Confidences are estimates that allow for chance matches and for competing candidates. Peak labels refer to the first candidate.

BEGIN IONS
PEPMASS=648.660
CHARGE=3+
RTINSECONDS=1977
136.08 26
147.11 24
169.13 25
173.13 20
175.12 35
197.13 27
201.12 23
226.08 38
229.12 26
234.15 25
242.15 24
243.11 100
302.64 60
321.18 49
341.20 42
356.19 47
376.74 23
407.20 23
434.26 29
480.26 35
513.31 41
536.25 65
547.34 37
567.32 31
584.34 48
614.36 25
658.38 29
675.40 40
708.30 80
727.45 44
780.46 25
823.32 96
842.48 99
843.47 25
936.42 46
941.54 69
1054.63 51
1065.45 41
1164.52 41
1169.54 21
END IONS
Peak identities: y1 (175.12), y3 (407.20), y4 (536.25), y6 (708.30), y7 (823.32), y9 (1065.45), y10 (1164.52), b5 (584.34), b6²⁺ (341.20), b7 (780.46), b5-NH3 (567.32)
Potential peptides: {"IKVENPVVELDGDEMTR": 0.90}
Molecular formula: C82H138N22O30S
Cleavages seen: 9 of 16
Order not shown by the fragments: I1-N5, E9-L10, G12-D13, M15-T16
Probable second peptide in the scan: IQTHIFEEGNVQLLSSK, 3+, precursor 648.35. Ions: y1 (147.11), y2 (234.15), b2 (242.15), y3 (321.18), y4 (434.26), b4 (480.26), y5 (547.34), y6 (675.40)

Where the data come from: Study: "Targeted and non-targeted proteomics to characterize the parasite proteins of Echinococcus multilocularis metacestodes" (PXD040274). The origin of the sample is Echinococcus multilocularis. Enzyme used for proteolysis: trypsin. Fragmentation | HCD.